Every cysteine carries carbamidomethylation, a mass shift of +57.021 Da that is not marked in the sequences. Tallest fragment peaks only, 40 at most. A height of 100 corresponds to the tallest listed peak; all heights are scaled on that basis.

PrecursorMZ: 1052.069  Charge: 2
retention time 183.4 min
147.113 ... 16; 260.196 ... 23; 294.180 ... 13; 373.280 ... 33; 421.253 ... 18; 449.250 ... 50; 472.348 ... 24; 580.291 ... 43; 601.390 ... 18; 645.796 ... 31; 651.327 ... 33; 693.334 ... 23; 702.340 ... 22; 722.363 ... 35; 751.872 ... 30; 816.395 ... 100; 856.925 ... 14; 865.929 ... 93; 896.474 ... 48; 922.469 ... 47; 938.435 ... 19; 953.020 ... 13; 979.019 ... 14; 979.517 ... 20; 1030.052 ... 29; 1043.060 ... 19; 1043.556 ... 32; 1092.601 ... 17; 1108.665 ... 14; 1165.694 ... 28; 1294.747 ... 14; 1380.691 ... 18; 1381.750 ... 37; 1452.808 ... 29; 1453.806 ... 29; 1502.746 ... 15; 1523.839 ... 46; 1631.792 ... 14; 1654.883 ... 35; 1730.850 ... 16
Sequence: TPLHMAASEGHASIVEVLLK
P(correct): 99%
Other possibilities: -
Modifications: none
Elemental formula: C93H155N25O28S
Monoisotopic mass: 2102.1194 Da
Explained intensity: 90%
Residues whose order the peaks leave open: T1-P2, S8-E9, H11-S13
Identified fragments:
147.113 ... 16 (y1); 260.196 ... 23 (y2); 294.180 ... 13 (b3-H2O); 373.280 ... 33 (y3); 421.253 ... 18 (a4); 449.250 ... 50 (b4); 472.348 ... 24 (y4); 580.291 ... 43 (b5); 601.390 ... 18 (y5); 645.796 ... 31 (b13++); 651.327 ... 33 (b6); 693.334 ... 23 (b14-H2O++); 702.340 ... 22 (b14++); 722.363 ... 35 (b7); 751.872 ... 30 (b15++); 816.395 ... 100 (b16++); 856.925 ... 14 (b17-H2O++); 865.929 ... 93 (b17++); 896.474 ... 48 (y17++); 922.469 ... 47 (b18++); 938.435 ... 19 (b9); 953.020 ... 13 (y18++); 979.019 ... 14 (b19++); 979.517 ... 20 (b19++ 13C); 1030.052 ... 29 (unknown); 1043.060 ... 19 (parent-H2O++); 1043.556 ... 32 (parent-NH3++); 1092.601 ... 17 (unknown); 1108.665 ... 14 (y10); 1165.694 ... 28 (y11); 1294.747 ... 14 (unknown); 1380.691 ... 18 (unknown); 1381.750 ... 37 (unknown); 1452.808 ... 29 (y14); 1453.806 ... 29 (y14 13C); 1502.746 ... 15 (b15); 1523.839 ... 46 (y15); 1631.792 ... 14 (b16); 1654.883 ... 35 (y16); 1730.850 ... 16 (b17)

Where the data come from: Sample species: Homo sapiens. The digesting enzyme was trypsin. Precursors were fragmented using HCD.